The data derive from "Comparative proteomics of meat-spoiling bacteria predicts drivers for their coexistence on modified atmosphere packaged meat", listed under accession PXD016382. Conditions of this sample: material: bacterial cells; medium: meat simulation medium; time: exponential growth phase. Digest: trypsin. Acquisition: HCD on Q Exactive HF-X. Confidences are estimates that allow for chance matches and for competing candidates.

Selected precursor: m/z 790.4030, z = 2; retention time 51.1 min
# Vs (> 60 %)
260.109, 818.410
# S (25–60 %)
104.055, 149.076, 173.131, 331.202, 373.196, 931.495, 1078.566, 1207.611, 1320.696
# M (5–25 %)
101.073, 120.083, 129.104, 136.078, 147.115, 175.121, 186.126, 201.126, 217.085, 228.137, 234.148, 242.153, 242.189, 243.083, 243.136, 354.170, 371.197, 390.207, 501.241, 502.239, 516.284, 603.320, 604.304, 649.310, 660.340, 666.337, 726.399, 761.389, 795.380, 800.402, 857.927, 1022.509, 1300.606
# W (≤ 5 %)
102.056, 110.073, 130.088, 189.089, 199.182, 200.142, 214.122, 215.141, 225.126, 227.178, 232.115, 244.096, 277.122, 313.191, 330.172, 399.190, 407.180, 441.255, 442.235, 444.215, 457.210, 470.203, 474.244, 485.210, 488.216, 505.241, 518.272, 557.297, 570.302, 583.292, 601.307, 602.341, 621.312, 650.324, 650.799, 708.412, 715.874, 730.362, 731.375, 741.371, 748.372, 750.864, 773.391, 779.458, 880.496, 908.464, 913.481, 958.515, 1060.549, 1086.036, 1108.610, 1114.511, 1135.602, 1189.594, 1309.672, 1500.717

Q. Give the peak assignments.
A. y_1 +K (147.115) | y_2 +S (234.148) | y_3 +P (331.202) | y_5 +GQ (516.284) | y_6 +S (603.320) | y_7 +G (660.340) | y_8 +T (761.389) | y_9 +G (818.410) | y_10 +L (931.495) | y_11 +F (1078.566) | y_12 +E (1207.611) | y_12++ (604.304) | y_13 +L (1320.696) | b_2 +MQ (260.109) | b_3 +L (373.196) | b_4 +E (502.239) | b_5 +F (649.310) | y_1-H2O (129.104) | y_1-NH3 (130.088) | y_3-H2O (313.191) | y_4-H2O (441.255) | y_4-NH3 (442.235) | y_9-H2O (800.402) | y_10-H2O (913.481) | y_11-H2O (1060.549) | y_12-H2O (1189.594) | y_14-H2O++ (715.874) | b_2-NH3 (243.083) | b_4-NH3 (485.210) | a_2 (232.115) | a_4 (474.244) | a_5 (621.312) | internal-LE-CO (215.141) | internal-LE-H2O (225.126) | internal-QL (242.153) | internal-LE (243.136) | internal-EF (277.122) | internal-QLE (371.197) | internal-LEF (390.207) | imm(Q) (101.073) | imm(E) (102.056) | imm(M) (104.055) | imm(F) (120.083)

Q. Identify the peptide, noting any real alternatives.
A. MQLEFLGTGSGQPSK
Confidence: confident, 99%
Probably co-isolated: SELNLNIEPM(ox)QFK (2+), giving b_2 (217.085) | b_3 (330.172) | b_4 (444.215) | b_5 (557.297) | y_5 (666.337) | y_6 (795.380) | y_7 (908.464) | y_8 (1022.509) | y_9 (1135.602)